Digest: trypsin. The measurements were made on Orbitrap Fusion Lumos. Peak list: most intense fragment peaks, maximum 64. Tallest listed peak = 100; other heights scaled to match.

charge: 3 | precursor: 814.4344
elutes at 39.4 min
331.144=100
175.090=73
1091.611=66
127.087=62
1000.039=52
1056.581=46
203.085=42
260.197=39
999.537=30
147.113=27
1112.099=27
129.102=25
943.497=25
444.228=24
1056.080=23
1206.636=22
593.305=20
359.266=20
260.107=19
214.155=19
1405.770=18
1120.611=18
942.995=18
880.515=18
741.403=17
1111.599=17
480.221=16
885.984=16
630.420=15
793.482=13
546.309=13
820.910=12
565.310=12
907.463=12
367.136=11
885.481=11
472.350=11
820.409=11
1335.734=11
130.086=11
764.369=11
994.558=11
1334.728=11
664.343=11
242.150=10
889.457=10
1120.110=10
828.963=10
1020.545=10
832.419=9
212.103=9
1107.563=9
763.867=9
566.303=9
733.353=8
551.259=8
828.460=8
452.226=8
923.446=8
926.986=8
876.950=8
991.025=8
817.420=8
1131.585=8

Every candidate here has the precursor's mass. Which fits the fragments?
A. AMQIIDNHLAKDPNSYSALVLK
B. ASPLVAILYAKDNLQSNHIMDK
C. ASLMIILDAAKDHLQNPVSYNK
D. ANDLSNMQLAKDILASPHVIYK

Chosen: A (AMQIIDNHLAKDPNSYSALVLK). b and y ions with a match: 24 for A, 1 for B, 2 for C and 1 for D.

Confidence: high
Peaks accounted for:
331.144: b3+
175.090: a2+
1091.611: y10+
1000.039: y18++ isotope
1056.581: y19++ isotope
203.085: b2+
260.197: y2+
999.537: y18++
147.113: y1+
1112.099: y20-NH3++ isotope
129.102: y1-H2O+
943.497: y17++ isotope
444.228: b4+
1056.080: y19++
1206.636: y11+
359.266: y3+
260.107: internal-MQ
214.155: internal-QI-CO
1405.770: y13+
1120.611: y20++ isotope
942.995: y17++
880.515: y8+
1111.599: y20-NH3++
480.221: internal-IDNH
885.984: y16++ isotope
630.420: y6+
793.482: y7+
546.309: y10++
367.136: internal-DNH
885.481: y16++
472.350: y4+
1335.734: y12+ isotope
130.086: y1-NH3+
994.558: y9+
1334.728: y12+
242.150: internal-QI
1120.110: y20++
828.963: y15++ isotope
212.103: internal-PN
1107.563: b10+
828.460: y15++
923.446: b8+
991.025: y18-NH3++